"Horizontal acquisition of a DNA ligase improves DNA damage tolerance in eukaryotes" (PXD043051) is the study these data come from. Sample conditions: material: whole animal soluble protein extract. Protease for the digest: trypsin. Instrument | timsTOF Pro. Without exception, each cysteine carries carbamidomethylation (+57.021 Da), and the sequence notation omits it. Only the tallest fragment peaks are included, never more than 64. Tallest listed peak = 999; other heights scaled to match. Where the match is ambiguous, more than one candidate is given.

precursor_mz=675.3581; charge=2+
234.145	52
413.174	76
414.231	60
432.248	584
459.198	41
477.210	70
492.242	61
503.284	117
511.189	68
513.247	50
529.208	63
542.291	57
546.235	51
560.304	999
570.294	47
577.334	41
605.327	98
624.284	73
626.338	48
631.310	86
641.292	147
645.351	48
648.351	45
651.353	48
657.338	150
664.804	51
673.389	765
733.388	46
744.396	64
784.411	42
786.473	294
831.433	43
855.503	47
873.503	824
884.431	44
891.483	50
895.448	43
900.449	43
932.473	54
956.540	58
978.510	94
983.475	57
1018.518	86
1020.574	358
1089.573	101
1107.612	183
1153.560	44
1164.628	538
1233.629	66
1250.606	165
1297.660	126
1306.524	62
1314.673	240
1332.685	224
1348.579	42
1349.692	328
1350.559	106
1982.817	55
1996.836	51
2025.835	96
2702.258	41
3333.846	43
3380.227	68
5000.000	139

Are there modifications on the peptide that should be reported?
No, there is none to report.

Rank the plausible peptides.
{"GQGSFTVLGAPTSK": 0.99}

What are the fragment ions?
y6+ 560.30
y9+ 873.50
y7+ 673.39
y4+ 432.25
y12+ 1164.63
y10+ 1020.57
y11+ 1107.61
y5+ 503.28
b5+ 477.21
y4-H2O+ 414.23
y6-H2O+ 542.29
y2+ 234.15
y9-H2O+ 855.50
b5-H2O+ 459.20

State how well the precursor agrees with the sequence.
Error +2.2 ppm vs. calculated m/z 675.3566.

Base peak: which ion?
The peak at m/z 560.304 is assigned to y6+, which represents the last 6 residues (GAPTSK), charge 1+.

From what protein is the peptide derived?
Histone H2A (XAT740_LOCUS9158, A0A814B7X1, Adineta ricciae), residues 155 to 168 (not unique: other genes encoding it, 2).

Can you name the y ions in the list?
y2, y4, y5, y6, y7, y9, y10, y11 and y12.